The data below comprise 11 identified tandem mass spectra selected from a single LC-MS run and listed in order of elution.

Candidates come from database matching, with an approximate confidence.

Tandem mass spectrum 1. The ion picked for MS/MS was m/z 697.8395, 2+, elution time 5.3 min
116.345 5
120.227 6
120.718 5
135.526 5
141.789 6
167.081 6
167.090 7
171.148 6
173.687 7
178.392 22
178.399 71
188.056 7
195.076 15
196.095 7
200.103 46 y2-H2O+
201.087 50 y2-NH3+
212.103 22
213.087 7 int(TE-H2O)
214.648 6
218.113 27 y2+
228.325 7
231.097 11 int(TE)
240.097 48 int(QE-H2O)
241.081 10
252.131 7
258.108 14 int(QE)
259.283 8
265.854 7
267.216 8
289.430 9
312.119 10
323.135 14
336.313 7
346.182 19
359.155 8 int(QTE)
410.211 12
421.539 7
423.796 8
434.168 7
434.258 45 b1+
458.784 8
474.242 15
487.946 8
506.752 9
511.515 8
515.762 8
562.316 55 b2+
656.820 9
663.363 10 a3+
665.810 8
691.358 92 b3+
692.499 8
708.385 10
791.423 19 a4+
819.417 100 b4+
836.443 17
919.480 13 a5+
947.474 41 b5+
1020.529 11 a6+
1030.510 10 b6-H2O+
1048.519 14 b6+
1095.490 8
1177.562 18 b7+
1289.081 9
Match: (tmtpro)-EQEQQTEQA
Assignment confidence: 0.99
Theoretical neutral mass: 1393.6646 Da; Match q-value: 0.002; Protein: Polyadenylate-binding protein, cytoplasmic and nuclear (PAB1, P04147); Species: Saccharomyces cerevisiae; Neutral mass: 1393.664 Da

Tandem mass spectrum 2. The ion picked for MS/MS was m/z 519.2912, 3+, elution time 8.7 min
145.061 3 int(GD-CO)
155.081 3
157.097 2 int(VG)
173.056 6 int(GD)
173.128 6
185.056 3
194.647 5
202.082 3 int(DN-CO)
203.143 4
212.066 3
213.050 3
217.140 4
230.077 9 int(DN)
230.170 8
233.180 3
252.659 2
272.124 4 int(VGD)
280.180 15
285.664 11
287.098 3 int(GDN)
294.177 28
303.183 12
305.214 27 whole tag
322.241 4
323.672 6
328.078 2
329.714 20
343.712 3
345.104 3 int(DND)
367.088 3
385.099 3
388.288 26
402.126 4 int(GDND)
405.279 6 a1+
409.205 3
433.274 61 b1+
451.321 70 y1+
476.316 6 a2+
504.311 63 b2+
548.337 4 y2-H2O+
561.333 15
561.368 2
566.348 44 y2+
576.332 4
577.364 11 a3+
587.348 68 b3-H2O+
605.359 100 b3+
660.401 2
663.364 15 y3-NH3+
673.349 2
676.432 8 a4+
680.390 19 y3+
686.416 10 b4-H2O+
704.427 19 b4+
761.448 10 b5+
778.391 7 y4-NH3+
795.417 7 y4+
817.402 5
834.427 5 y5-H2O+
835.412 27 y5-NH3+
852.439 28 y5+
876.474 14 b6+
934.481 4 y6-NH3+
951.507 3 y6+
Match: (tmtpro)-QATVGDNDK(tmtpro)
Assignment confidence: 0.99
Theoretical neutral mass: 1554.8499 Da; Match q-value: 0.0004; Protein: Acyl-CoA-binding protein (ACB1, P31787); Species: Saccharomyces cerevisiae; Neutral mass: 1554.852 Da

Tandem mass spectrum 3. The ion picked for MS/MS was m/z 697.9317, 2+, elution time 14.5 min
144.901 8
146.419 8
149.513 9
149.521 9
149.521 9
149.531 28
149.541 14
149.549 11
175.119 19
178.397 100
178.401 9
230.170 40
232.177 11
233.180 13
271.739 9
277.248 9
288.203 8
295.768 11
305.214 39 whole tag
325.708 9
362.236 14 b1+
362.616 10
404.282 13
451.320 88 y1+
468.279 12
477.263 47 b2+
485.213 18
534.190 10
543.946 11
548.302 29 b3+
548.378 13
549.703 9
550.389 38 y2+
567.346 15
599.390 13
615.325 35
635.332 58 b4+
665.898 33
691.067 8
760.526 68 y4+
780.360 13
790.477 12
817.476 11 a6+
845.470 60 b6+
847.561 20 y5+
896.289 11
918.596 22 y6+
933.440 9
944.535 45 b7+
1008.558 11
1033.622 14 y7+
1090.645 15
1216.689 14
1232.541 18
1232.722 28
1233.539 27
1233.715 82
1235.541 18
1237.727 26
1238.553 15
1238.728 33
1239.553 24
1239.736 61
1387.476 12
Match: (tmtpro)-GDASPIVK(tmtpro)
Assignment confidence: 0.99
Theoretical neutral mass: 1393.8426 Da; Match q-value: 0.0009; Protein: Protein disulfide-isomerase (PDI1, P17967); Species: Saccharomyces cerevisiae; Neutral mass: 1393.849 Da

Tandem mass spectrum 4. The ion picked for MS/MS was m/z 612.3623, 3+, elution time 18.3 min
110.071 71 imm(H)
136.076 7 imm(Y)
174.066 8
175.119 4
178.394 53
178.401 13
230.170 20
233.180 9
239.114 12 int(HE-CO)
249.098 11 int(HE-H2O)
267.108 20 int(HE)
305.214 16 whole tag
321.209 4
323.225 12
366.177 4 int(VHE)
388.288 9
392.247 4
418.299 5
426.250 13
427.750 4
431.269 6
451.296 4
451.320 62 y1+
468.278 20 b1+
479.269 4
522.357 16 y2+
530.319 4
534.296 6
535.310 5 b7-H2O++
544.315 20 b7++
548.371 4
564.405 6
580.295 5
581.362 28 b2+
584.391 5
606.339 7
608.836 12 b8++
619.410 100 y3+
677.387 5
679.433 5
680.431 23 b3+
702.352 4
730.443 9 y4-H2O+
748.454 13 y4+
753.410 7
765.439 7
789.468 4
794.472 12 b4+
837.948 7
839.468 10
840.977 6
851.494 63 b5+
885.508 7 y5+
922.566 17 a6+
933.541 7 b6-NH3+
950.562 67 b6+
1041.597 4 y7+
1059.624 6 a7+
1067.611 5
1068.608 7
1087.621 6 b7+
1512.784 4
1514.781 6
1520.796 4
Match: (tmtpro)-YLVNGVHEPAK(tmtpro)
Assignment confidence: 0.99
Theoretical neutral mass: 1834.0598 Da; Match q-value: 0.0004; Protein: Eukaryotic translation initiation factor 5 (TIF5, P38431); Species: Saccharomyces cerevisiae; Neutral mass: 1834.065 Da

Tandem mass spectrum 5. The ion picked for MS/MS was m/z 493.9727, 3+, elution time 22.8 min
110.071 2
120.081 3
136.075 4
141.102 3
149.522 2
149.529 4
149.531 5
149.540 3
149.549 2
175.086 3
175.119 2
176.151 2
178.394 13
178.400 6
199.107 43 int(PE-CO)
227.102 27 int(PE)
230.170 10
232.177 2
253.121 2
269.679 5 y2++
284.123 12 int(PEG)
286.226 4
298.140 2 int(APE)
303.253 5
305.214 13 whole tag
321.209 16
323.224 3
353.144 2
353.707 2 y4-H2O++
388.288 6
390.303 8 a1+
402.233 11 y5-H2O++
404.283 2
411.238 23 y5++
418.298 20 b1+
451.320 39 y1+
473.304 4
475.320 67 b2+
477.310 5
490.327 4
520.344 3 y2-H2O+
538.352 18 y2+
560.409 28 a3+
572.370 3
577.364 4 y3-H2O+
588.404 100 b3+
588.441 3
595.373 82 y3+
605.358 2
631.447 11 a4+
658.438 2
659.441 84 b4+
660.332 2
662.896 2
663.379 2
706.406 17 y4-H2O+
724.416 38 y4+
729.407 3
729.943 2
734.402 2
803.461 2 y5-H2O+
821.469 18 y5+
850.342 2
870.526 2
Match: (tmtpro)-LGLAPEGSK(tmtpro)
Assignment confidence: 0.99
Theoretical neutral mass: 1478.8954 Da; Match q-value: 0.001; Protein: Sterol 24-C-methyltransferase ERG6 (ERG6, P25087); Species: Saccharomyces cerevisiae; Neutral mass: 1478.896 Da

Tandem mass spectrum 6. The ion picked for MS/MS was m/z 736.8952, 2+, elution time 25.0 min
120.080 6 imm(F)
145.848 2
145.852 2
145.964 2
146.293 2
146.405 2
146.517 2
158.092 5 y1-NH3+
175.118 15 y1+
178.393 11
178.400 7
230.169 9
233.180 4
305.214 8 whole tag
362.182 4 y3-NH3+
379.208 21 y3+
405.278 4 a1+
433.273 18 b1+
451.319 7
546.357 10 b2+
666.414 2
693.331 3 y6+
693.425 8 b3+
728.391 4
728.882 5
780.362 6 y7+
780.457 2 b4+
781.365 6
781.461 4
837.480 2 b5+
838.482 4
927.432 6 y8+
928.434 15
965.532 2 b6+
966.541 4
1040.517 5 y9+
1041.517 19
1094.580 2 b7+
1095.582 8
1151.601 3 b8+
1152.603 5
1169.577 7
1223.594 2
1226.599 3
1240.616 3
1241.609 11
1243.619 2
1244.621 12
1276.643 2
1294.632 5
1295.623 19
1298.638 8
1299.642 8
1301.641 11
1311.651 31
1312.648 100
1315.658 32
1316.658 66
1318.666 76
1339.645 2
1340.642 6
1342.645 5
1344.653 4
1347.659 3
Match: (tmtpro)-QLFSGQEGFR
Assignment confidence: 0.99
Theoretical neutral mass: 1471.7744 Da; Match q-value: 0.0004; Protein: Protein WHI3 (WHI3, P34761); Species: Saccharomyces cerevisiae; Neutral mass: 1471.776 Da

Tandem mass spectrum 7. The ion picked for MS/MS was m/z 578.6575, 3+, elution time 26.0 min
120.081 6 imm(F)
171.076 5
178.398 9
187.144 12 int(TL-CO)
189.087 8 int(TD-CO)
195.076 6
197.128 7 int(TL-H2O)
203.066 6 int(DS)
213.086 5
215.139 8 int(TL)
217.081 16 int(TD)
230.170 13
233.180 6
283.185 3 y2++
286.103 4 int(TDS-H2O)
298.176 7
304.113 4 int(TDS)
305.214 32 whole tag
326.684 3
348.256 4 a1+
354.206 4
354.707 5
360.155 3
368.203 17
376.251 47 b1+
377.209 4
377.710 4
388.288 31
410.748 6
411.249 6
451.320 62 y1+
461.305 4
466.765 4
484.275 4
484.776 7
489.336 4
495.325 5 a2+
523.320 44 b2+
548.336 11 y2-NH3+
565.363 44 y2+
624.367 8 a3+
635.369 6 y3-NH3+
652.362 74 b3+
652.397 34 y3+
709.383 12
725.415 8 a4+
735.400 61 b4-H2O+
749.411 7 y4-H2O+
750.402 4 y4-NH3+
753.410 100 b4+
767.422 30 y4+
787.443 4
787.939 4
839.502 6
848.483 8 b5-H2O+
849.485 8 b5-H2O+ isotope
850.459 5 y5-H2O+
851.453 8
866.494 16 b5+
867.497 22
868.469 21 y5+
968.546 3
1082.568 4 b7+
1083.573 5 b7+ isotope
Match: (tmtpro)-AFETLTDSNK(tmtpro)
Assignment confidence: 0.99
Theoretical neutral mass: 1732.9493 Da; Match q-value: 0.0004; Protein: Zuotin (ZUO1, P32527); Species: Saccharomyces cerevisiae; Neutral mass: 1732.951 Da

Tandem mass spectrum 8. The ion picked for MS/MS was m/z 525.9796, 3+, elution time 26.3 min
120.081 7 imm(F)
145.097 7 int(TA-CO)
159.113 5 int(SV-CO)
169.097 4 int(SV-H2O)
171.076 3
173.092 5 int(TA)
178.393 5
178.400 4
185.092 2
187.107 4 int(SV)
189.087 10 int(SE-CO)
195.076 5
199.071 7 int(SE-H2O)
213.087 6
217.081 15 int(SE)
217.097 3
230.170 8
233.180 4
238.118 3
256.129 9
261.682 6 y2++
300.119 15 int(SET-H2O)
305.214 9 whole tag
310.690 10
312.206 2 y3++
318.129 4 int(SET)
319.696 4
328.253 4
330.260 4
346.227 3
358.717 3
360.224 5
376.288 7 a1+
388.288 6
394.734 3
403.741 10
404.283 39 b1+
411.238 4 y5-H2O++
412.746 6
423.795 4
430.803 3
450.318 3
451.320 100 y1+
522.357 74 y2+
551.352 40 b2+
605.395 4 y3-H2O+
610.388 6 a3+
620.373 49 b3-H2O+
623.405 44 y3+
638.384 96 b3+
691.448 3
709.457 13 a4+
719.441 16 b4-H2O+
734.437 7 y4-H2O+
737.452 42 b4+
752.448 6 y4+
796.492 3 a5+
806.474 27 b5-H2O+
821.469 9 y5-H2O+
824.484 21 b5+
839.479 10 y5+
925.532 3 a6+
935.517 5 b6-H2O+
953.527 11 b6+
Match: (tmtpro)-VFSVSETAK(tmtpro)
Assignment confidence: 0.99
Theoretical neutral mass: 1574.9165 Da; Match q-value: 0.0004; Protein: DNA-directed RNA polymerase I subunit RPA34 (RPA34, P47006); Species: Saccharomyces cerevisiae; Neutral mass: 1574.917 Da

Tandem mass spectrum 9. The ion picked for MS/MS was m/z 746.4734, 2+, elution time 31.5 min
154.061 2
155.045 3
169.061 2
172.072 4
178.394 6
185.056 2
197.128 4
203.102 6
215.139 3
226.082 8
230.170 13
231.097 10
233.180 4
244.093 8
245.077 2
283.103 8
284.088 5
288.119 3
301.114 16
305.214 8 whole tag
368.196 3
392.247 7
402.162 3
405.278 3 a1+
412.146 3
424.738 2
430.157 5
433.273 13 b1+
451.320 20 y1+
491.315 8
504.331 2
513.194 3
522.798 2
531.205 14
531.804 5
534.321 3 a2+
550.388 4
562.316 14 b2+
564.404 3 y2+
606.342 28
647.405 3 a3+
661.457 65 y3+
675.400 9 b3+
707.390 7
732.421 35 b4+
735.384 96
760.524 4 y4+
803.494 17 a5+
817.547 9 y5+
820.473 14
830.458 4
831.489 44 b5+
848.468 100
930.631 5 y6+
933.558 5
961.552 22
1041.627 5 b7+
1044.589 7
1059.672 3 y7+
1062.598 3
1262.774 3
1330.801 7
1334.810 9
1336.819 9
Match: (tmtpro)-QELGVPLK(tmtpro)
Assignment confidence: 0.99
Theoretical neutral mass: 1490.9318 Da; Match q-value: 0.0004; Protein: Cytochrome c oxidase subunit 6, mitochondrial (COX6, P00427); Species: Saccharomyces cerevisiae; Neutral mass: 1490.932 Da

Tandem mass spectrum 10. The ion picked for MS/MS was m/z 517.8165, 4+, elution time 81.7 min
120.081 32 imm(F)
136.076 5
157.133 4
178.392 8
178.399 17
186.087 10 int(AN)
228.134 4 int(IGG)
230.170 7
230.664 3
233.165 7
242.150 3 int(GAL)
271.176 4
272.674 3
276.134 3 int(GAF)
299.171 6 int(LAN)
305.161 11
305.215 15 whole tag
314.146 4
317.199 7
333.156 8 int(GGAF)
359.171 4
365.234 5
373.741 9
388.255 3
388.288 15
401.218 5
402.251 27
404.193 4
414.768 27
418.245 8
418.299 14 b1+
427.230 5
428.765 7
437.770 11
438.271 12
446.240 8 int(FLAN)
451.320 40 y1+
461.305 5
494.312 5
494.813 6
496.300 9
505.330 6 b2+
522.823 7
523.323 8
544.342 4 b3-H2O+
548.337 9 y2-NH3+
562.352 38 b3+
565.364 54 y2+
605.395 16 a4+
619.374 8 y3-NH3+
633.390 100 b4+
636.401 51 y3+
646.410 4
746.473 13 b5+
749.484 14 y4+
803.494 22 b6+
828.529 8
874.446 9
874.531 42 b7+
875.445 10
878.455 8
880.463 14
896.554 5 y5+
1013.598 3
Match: (tmtpro)-LSGALGAIGGAFLANK(tmtpro)
Assignment confidence: 0.99
Theoretical neutral mass: 2067.2338 Da; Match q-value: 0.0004; Protein: Conserved protein (SCY_4593, A6ZRN2); Species: Saccharomyces cerevisiae; Neutral mass: 2067.237 Da

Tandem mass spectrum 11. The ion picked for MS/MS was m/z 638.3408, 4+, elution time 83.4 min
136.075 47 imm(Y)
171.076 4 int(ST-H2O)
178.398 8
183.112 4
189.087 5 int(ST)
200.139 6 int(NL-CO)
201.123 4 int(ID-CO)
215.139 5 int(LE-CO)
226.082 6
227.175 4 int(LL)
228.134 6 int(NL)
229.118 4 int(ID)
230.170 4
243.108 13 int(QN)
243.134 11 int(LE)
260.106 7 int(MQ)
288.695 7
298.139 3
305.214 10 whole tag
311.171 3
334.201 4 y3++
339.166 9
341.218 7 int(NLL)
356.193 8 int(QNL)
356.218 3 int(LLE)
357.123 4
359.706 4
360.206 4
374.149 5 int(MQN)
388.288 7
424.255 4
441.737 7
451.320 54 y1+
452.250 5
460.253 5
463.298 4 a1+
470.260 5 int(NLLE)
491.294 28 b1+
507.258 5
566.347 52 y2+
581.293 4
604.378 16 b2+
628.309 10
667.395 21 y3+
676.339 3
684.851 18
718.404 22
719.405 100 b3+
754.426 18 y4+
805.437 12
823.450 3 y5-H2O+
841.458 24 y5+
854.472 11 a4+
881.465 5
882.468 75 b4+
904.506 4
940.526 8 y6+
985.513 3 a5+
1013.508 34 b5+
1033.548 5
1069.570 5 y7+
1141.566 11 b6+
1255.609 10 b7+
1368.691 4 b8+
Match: (tmtpro)-WIDYMQNLLEVSSTDK(tmtpro)
Assignment confidence: 0.99
Theoretical neutral mass: 2549.3333 Da; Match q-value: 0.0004; Protein: tRNA-aminoacylation cofactor ARC1 (ARC1, P46672); Species: Saccharomyces cerevisiae; Neutral mass: 2549.334 Da

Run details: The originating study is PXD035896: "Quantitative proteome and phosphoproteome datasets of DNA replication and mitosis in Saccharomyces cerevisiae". This one is from Saccharomyces cerevisiae. The enzyme used for digestion was trypsin. The fragments were produced by HCD.